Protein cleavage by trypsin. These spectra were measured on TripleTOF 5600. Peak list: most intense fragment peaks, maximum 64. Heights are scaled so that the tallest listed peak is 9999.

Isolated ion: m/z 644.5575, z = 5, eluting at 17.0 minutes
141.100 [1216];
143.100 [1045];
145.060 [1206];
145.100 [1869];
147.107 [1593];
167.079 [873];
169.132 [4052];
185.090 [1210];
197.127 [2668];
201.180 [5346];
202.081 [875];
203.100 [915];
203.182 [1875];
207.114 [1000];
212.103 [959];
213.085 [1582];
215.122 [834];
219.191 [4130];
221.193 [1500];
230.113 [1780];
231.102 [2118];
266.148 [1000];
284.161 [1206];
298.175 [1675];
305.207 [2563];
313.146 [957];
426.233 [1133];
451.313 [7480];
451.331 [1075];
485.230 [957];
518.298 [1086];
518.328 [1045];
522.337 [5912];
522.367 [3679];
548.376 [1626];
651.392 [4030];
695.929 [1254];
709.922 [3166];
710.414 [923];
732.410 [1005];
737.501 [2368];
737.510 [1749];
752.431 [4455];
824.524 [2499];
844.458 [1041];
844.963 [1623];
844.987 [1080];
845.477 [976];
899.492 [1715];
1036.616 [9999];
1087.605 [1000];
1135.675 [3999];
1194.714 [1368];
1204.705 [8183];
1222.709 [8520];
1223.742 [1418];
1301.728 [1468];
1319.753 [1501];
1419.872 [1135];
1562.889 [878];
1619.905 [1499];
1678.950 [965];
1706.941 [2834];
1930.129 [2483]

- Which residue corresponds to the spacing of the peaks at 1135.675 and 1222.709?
  Observed 87.034, residue mass 87.032, matched to serine (S).

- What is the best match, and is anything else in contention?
  (itraq8)-K(itraq8)SPDVSPVSGGSPVTQTSFTEAK(itraq8) 99%

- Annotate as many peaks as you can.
  145.060 is int. SG, 167.079 is int. SP-18, 169.132 is int. PV-28, 185.090 is int. SP, 197.127 is int. PV, 202.081 is int. SGG, 212.103 is int. TQ-18, 213.085 is int. PD, 230.113 is int. TQ, 298.175 is int. PVT, 426.233 is int. PVTQ, 451.313 is y1, 485.230 is int. PVSGGS, 651.392 is y3, 709.922 is b8^2, 737.510 is b1, 752.431 is y4, 844.963 is b12-18^2, 1036.616 is b4, 1135.675 is b5, 1194.714 is a6, 1204.705 is b6-18, 1222.709 is b6, 1319.753 is b7, 1562.889 is b10, 1619.905 is b11, 1678.950 is a12, 1706.941 is b12

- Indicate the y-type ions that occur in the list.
  y1, y3 and y4.

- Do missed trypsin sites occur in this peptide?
  The peptide has 1, after K1.